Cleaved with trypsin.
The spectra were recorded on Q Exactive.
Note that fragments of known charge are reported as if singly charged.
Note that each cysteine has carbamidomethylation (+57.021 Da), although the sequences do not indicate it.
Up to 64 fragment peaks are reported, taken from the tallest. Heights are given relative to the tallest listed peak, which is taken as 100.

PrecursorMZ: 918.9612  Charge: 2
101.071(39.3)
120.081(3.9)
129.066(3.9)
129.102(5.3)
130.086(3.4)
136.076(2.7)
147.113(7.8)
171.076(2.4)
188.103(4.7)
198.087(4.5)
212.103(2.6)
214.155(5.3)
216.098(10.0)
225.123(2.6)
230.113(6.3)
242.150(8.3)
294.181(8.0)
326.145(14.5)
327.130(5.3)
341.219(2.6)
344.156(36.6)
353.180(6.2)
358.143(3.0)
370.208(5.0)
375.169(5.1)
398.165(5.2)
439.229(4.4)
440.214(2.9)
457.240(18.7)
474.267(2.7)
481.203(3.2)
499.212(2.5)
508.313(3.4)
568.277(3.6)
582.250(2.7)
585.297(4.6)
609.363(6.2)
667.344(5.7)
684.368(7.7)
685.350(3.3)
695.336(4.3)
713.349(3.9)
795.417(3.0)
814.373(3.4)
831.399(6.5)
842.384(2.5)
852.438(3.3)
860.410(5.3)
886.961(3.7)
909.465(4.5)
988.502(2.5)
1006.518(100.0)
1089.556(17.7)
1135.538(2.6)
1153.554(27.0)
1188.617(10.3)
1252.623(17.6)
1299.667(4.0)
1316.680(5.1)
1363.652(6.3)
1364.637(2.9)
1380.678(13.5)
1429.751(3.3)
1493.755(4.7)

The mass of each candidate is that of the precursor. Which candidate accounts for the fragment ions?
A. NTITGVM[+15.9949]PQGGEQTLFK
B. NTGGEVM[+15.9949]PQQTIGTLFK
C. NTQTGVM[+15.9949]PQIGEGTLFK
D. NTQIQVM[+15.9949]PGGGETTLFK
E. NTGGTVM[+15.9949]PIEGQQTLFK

NTQIQVM[+15.9949]PGGGETTLFK, choice D.

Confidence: 99%
Ion assignments: 1006.518 [y10], 101.071 [imm(Q)], 344.156 [b3], 1153.554 [y11], 457.240 [b4], 1089.556 [y11-CH4SO], 1252.623 [y12], 326.145 [b3-H2O], 1380.678 [y13], 1188.617 [y12-CH4SO], 216.098 [b2], 242.150 [QI internal], 294.181 [y2], 147.113 [y1], 684.368 [b6], 831.399 [b7], 230.113 [TQ internal], 1363.652 [y13-NH3], 609.363 [y5], 667.344 [b6-NH3], 129.102 [y1-H2O], 214.155 [QI-CO internal], 327.130 [b3-NH3], 398.165 [PGGGE internal], 375.169 [QVM[+15.9949] internal], 1316.680 [y13-CH4SO], 370.208 [QIQ internal], 1493.755 [y14], 188.103 [a2], 585.297 [b5], 198.087 [b2-H2O], 909.465 [y9], 439.229 [b4-H2O], 120.081 [imm(F)], 886.961 [parent-CH4SO^2+], 568.277 [b5-NH3], 508.313 [y4], 130.086 [y1-NH3], 814.373 [b7-NH3], 852.438 [y8], 795.417 [y7], 440.214 [b4-NH3], 212.103 [PGG internal], 341.219 [IQV internal], 1135.538 [y11-H2O], 499.212 [PGGGET internal], 988.502 [y10-H2O]